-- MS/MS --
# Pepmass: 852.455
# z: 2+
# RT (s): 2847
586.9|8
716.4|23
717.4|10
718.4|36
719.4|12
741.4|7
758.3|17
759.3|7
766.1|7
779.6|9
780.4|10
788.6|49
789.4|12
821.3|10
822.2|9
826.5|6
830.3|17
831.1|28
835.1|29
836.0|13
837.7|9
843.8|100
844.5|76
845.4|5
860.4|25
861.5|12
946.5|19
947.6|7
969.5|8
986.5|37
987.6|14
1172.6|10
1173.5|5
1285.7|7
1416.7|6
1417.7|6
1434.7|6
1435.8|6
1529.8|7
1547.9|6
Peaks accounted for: y(5) = 718.4; y(7) +VE = 946.5; y(12) = 1434.7; y(13) +L = 1547.9; b(7) = 758.3; b(9) +VE = 986.5; b(10) +W = 1172.6; b(10)^2 = 586.9; b(11) +L = 1285.7; y(12)-17 = 1417.7; b(7)-17 = 741.4; b(9)-17 = 969.5; p-18^2 = 843.8; y(5) isotope = 719.4; b(7) isotope = 759.3; y(7) isotope = 947.6; b(9) isotope = 987.6; b(10) isotope = 1173.5; y(12) isotope = 1435.8
Suggested sequence: RLANSSEVEWLMLR 0.90
Modified residues: none; Calculated monoisotopic mass: 1702.8825 Da; Explained intensity: 46%; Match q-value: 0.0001

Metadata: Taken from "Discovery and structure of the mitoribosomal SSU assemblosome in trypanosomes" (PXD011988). Biological source: Trypanosoma brucei brucei TREU927. Sample conditions: strain: TREU927; material: affinity-purified mitoribosomal small subunit assembly intermediate. The enzyme used for digestion was trypsin. MS used: LTQ Orbitrap Elite. Fragment tolerance: 0.5 m/z.